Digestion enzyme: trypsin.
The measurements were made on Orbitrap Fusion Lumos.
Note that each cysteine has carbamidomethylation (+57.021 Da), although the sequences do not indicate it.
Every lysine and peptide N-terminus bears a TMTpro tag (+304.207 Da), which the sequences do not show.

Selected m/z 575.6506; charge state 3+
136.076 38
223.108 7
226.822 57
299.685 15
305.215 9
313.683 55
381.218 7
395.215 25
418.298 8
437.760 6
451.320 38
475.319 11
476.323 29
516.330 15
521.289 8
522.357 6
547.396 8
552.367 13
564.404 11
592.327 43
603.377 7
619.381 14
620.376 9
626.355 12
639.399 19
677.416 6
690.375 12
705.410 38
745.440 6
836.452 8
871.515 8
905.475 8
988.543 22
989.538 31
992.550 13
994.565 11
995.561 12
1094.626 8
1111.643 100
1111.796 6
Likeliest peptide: DTAIMSYSTK (very high, 99%)
Modified residues: only the fixed ones
Molecular formula: C63[13C]14H127N13[15N]4O24S
Calculated monoisotopic mass: 1723.9312 Da
Precursor mass error: -0.7 ppm
Explained intensity: 30%
Bonds covered: 7 of 9
Observed mass: 1723.930 Da
Fragment ions:
ion	m/z
Imm-Y	136.076
cleaved tag	305.215
y(1)	451.320
b(2)	521.289
y(2)	552.367
b(3)	592.327
y(3)	639.399
a(4)	677.416
b(4)	705.410
b(5)	836.452
b(6)-H2O	905.475